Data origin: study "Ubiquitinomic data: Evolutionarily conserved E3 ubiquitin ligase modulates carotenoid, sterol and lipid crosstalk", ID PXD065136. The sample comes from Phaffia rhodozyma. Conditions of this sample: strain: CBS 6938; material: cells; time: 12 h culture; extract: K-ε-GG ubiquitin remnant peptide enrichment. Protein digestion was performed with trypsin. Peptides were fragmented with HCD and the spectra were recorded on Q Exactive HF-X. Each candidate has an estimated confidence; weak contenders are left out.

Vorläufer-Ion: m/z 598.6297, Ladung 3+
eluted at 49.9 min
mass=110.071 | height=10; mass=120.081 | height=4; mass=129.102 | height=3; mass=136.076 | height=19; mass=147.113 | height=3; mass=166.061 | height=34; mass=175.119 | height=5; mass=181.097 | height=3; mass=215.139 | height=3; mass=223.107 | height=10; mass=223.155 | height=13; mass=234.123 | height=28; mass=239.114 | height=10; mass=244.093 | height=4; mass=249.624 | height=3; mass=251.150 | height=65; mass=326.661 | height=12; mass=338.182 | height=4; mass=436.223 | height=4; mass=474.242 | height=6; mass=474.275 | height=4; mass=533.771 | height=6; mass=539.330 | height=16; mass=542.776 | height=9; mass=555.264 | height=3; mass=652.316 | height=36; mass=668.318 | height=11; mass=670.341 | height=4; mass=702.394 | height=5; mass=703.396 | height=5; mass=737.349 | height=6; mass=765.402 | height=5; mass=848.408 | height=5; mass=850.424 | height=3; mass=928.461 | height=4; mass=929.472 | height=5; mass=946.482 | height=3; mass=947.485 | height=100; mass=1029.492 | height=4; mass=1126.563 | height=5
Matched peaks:
y1 +R: 175.12
y3^2+ +GE: 181.10
y4^2+ +H: 249.62
y5 +G: 555.26
y6 +P: 652.32
y6^2+: 326.66
y7 +L: 765.40
y8 +Y: 928.46
y10 +PT: 1126.56
b2 +TH: 239.11
b3 +V: 338.18
b6 +GC(cam)I: 668.32
b8-18: 848.41
imm. H: 110.07
imm. Y: 136.08
Sequence: THVGC(cam)IPTYLPGHGER
Conf.: 0.99
Molecular formula: C78H120N24O23S
Calculated mass: 1792.8679 Da
Intensity explained: 28%
Bond coverage: 10 of 15
Protein match: protoporphyrinogen oxidase (A0A0F7SST8)
Location: 463-478
Taxon: Phaffia rhodozyma
Neutral mass: 1792.867 Da
Order not fixed by the main ion series: T1-H2, G4-I6, P7-T8, G14-E15